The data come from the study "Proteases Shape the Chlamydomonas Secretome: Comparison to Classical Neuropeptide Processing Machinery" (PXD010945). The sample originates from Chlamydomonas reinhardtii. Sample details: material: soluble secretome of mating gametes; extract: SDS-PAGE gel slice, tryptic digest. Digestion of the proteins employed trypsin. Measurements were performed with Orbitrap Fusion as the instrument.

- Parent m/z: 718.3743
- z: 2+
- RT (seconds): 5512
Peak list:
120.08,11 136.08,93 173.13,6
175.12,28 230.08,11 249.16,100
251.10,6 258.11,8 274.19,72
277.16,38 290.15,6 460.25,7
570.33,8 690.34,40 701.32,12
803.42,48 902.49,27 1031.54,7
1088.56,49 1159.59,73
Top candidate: YLAGEVLTEADVR 99%
Elemental formula: C63H102N16O22
Calculated mass: 1434.7355 Da
Explained intensity: 91%
Cleavages seen: 9 of 12
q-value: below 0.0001
Protein match: Uncharacterized protein (CHLRE_12g538100v5, A8IVD4)
Protein positions: 244-256
Species: Chlamydomonas reinhardtii
Precursor neutral mass: 1434.734 Da
Assigned peaks:
175.12,y1
274.19,y2
460.25,y4
690.34,y6
803.42,y7
902.49,y8
1031.54,y9
1088.56,y10
1159.59,y11
277.16,b2
249.16,a2
258.11,int AGE
136.08,imm(Y)